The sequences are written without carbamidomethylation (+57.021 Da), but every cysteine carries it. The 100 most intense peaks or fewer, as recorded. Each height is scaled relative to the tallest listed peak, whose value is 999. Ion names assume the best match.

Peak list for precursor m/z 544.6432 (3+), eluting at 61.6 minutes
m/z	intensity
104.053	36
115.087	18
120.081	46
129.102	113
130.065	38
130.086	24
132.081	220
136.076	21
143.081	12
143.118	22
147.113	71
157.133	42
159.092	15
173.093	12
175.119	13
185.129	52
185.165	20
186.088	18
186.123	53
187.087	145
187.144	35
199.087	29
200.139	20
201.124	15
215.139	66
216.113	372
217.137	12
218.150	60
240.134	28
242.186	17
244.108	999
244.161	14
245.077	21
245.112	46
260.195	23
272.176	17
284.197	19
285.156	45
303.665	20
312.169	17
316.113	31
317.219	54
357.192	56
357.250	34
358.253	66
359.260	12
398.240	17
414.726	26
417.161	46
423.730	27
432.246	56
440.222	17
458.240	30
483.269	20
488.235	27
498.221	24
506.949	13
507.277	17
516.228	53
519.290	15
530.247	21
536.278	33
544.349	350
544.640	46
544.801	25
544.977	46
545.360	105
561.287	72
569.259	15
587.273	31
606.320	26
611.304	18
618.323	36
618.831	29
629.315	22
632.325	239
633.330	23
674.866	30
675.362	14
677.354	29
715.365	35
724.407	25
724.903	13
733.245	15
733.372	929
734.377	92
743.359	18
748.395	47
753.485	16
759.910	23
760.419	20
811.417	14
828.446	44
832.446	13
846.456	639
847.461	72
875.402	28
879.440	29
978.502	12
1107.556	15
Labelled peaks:
  175.119 y1
  519.290 y4
  606.320 y5
  303.665 y5++
  677.354 y6
  748.395 y7
  879.440 y8
  440.222 y8++
  978.502 y9
  1107.556 y10
  618.323 y11++
  674.866 y12++
  724.407 y13++
  483.269 y13+++
  759.910 y14++
  506.949 y14+++
  185.129 b2
  284.197 b3
  753.485 b7
  157.133 a2
  544.640 precursor+++
  104.053 immonium M
  544.977 precursor+++ iso1
  675.362 y12++ iso1
  724.903 y13++ iso1
Leading candidate: LAVLKEVMAASDKTR
Conf.: 0.90
Other contenders: n/a
PTMs: none
Chemical formula: C70H126N20O22S
Theoretical neutral mass: 1630.9076 Da
Intensity explained: 10%
Backbone bonds with an ion: 12 of 14
Observed mass: 1630.908 Da
Probably mixed in: GWITAEDVAK (2+), giving y1 147.113, y2 218.150, b2 244.108, y3 317.219, b3 357.192, y4 432.246, b4 458.240, y5 561.287, y6 632.325, y7 733.372, y8 846.456

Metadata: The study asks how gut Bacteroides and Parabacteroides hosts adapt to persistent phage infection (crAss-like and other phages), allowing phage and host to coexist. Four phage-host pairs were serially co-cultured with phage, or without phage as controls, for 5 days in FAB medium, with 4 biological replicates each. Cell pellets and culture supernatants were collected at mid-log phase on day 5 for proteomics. Digest: trypsin. These are HCD spectra acquired on Orbitrap Exploris 480.